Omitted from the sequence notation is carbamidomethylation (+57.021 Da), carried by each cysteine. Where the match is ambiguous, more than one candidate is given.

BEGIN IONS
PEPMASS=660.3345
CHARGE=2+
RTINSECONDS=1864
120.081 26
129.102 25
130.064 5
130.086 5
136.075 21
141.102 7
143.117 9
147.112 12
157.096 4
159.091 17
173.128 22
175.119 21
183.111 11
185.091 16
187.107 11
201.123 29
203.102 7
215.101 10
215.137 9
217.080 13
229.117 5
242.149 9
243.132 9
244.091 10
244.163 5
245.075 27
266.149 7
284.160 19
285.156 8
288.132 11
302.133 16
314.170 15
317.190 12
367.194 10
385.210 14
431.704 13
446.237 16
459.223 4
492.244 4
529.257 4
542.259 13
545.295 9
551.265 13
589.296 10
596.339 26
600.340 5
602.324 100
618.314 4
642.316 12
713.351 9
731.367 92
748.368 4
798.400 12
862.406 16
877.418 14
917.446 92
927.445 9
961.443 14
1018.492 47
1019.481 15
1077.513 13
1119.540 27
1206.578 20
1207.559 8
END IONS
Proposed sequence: LSTTWEGVEAAR - secure
Formula: C57H90N16O20
Calculated monoisotopic mass: 1318.6517 Da
Precursor mass error: +2.1 ppm
Stretches of unproven order: G7-V8
Matched peaks:
129.102	GV-CO internal
157.096	GV internal
159.091	immonium W
173.128	a_2
175.119	y_1
183.111	b_2-H2O
185.091	TT-H2O internal
201.123	b_2
203.102	TT internal
229.117	VE internal
284.160	b_3-H2O
288.132	TW internal
317.190	y_3
385.210	b_4-H2O
446.237	y_4
459.223	y_8++
551.265	y_10-H2O++
589.296	b_5
602.324	y_6
713.351	y_7-H2O
731.367	y_7
917.446	y_8
1018.492	y_9
1119.540	y_10
1206.578	y_11

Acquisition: Origin (species): Stylophora pistillata. Sample conditions: material: whole body tissue; treatment: seawater pCO2 ~940 ppm; time: 62 days; medium: seawater at 28 C; method: Q Exactive HF, label-free. The peptides result from digestion with trypsin. Fragmentation: HCD.